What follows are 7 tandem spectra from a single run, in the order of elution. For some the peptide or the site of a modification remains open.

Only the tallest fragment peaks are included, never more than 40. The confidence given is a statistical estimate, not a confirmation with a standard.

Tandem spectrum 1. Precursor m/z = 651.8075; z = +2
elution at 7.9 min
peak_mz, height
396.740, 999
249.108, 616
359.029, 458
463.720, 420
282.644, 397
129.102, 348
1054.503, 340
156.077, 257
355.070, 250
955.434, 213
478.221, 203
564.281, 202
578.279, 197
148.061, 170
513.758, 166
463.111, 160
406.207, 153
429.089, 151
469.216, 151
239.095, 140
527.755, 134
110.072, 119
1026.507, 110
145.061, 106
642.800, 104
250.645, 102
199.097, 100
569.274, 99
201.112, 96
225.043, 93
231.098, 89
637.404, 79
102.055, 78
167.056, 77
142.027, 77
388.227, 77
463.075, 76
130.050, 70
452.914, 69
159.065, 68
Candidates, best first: {"PRGGGSGGGTGGGVTE": "probable"}
Modifications: none; Monoisotopic mass: 1301.5960 Da; Precursor error: +3.4 ppm; Bonds covered: 4 of 15; Protein's organism: Mus musculus
Fragment matches: {"148.061": "y1", "249.108": "y2", "569.274": "b7", "955.434": "b13", "478.221": "b13 2+", "1054.503": "b14", "527.755": "b14 2+", "578.279": "b15 2+", "130.050": "y1-H2O", "231.098": "y2-H2O", "469.216": "b13-H2O 2+", "1026.507": "a14", "642.800": "parent-H2O 2+", "102.055": "imm E"}

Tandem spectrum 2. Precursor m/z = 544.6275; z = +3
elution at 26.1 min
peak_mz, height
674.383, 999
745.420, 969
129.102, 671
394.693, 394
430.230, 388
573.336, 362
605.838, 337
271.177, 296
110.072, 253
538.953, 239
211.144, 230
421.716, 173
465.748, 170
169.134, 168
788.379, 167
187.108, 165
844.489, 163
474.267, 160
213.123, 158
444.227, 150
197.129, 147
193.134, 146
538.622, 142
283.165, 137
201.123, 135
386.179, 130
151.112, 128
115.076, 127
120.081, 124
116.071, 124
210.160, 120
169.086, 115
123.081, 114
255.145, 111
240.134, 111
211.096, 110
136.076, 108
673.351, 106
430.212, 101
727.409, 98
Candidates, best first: {"KESKEADVATVRLGE": "probable"}
Modifications: none; Monoisotopic mass: 1630.8526 Da; Precursor error: +4.9 ppm; Bonds covered: 6 of 14; Protein's organism: Mus musculus
Fragment matches: {"474.267": "y4", "573.336": "y5", "674.383": "y6", "745.420": "y7", "844.489": "y8", "673.351": "b6", "788.379": "b7", "394.693": "b7 2+", "444.227": "b8 2+", "727.409": "y7-H2O", "240.134": "b2-H2O", "386.179": "b7-NH3 2+", "538.622": "parent-H2O 3+", "538.953": "parent-NH3 3+", "201.123": "TV internal"}

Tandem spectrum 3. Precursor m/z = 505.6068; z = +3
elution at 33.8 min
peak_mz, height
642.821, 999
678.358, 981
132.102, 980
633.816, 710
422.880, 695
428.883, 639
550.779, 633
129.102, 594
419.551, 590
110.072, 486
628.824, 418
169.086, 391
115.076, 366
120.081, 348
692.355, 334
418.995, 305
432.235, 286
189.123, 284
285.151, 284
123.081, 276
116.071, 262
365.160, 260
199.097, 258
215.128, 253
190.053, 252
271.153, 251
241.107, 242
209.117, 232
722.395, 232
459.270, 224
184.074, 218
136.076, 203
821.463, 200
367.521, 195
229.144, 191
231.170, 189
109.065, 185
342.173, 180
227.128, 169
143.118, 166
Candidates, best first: {"RFAGHNFRNPSVL": "confident"}
Modifications: none; Monoisotopic mass: 1513.7902 Da; Precursor error: +5.5 ppm; Bonds covered: 6 of 12; Protein's organism: Mus musculus
Fragment matches: {"132.102": "y1", "231.170": "y2", "432.235": "b4", "285.151": "b5 2+", "342.173": "b6 2+", "550.779": "b9 2+", "642.821": "b11 2+", "692.355": "b12 2+", "633.816": "b11-H2O 2+", "110.072": "imm H", "120.081": "imm F"}

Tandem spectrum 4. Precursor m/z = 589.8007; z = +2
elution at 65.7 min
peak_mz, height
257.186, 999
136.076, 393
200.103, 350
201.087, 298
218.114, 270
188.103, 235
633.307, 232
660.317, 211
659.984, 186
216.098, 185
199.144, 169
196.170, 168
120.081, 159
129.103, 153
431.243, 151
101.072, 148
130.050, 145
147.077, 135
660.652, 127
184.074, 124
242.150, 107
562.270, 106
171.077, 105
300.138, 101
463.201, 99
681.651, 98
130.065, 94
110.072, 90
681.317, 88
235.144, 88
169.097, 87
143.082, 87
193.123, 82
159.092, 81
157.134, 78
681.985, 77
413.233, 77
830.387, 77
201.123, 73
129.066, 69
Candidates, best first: {"NTPAMYVAIQA": "possible"}
Fragment matches: {"218.114": "y2", "216.098": "b2", "200.103": "y2-H2O", "201.087": "y2-NH3", "830.387": "b8-H2O", "188.103": "a2", "300.138": "PAM internal", "463.201": "PAMY internal", "562.270": "PAMYV internal", "633.307": "PAMYVA internal", "101.072": "imm Q", "136.076": "imm Y"}

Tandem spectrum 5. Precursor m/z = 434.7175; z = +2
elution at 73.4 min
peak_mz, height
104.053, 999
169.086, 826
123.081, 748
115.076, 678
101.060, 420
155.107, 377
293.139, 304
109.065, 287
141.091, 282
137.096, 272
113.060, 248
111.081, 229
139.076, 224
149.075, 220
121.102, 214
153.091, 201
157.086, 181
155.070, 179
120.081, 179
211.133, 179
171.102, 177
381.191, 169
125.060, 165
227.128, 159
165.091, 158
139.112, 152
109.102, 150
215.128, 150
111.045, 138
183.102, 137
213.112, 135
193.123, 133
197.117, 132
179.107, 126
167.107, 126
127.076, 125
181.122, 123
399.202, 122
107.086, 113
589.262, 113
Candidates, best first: {"TDSFVGLM-(amid)": "possible"}
Fragment matches: {"149.075": "y1", "589.262": "b6-H2O", "104.053": "imm M", "120.081": "imm F"}

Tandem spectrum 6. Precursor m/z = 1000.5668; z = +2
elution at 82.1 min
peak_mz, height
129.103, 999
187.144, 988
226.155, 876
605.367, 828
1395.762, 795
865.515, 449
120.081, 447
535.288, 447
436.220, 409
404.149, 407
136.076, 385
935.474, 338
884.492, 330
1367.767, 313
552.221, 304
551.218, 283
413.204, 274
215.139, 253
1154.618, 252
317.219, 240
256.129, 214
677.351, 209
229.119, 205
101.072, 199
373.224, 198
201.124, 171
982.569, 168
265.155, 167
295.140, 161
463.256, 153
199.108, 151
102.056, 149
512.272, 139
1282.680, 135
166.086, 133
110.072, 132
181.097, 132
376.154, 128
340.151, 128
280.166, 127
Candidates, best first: {"SGVERQVLLGDQIPKFTI": "probable"}
Modifications: none; Monoisotopic mass: 1999.1102 Da; Precursor error: +4.4 ppm; Bonds covered: 5 of 17; Protein's organism: Mus musculus
Fragment matches: {"605.367": "y5", "982.569": "b9", "1154.618": "b11", "1282.680": "b12", "1395.762": "b13", "884.492": "b16 2+", "215.139": "y2-H2O", "1367.767": "a13", "373.224": "PKF internal", "101.072": "imm Q", "102.056": "imm E", "120.081": "imm F"}

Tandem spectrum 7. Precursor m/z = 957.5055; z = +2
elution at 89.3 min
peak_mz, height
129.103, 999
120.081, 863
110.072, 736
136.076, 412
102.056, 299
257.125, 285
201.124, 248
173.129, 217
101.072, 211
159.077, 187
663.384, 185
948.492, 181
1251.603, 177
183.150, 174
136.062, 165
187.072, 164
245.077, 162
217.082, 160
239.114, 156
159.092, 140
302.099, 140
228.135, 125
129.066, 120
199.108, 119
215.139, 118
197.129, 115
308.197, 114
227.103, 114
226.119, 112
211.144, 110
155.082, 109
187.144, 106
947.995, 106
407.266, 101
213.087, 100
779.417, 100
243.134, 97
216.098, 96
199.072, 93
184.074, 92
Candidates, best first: {"(pyro)-QLGFHSIELNEPPLVHT": "possible"}
Fragment matches: {"257.125": "y2", "663.384": "y6", "1251.603": "b11", "102.056": "y1-H2O", "239.114": "y2-H2O", "197.129": "a2", "948.492": "parent-H2O 2+", "308.197": "PPL internal", "407.266": "PPLV internal", "101.072": "imm Q", "110.072": "imm H", "120.081": "imm F"}

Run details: The origin of the sample is Mus musculus. Sample conditions: material: brain; strain: C57BL/KS; genotype: Lepr db/+; health: lean control; time: age 15 weeks. The workflow contained no protease digestion step. Fragmentation was carried out by HCD.